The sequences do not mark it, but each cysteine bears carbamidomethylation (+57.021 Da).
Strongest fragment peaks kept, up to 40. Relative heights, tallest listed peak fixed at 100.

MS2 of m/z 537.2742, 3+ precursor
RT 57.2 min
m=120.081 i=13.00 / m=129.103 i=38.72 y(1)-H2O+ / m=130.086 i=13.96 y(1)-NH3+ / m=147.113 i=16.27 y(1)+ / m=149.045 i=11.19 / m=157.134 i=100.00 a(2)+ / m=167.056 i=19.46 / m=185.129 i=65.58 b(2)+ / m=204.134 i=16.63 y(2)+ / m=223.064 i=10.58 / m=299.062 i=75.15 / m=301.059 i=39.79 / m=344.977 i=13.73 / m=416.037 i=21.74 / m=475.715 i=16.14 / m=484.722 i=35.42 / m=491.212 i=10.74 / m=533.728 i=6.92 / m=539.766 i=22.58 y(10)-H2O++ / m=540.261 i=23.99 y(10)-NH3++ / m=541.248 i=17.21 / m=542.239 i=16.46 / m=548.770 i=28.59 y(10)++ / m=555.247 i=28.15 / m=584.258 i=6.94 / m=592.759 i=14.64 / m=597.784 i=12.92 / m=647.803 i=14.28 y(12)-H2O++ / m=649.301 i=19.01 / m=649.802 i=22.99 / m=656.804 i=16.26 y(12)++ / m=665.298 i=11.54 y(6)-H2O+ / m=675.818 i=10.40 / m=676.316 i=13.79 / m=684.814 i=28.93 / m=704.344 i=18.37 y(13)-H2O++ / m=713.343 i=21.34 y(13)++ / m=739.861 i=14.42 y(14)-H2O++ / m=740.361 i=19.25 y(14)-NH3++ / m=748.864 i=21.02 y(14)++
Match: IALTDNSIVEQALGK and a calcium ion in place of two protons (+37.947 Da), position not fixed by the fragments
P(correct): 40%
Other possibilities: none
Precursor neutral mass: 1608.801 Da

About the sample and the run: Sample species: Arabidopsis thaliana. Sample details: material: seedlings, 3 days old; strain: Col-0; genotype: pACTIN2::FLAG-eL18y transgenic; extract: anti-FLAG immunoprecipitate; method: in-gel digest, nanoLC-MS/MS Q Exactive. Digestion of the proteins employed trypsin. How were the ions fragmented? By HCD.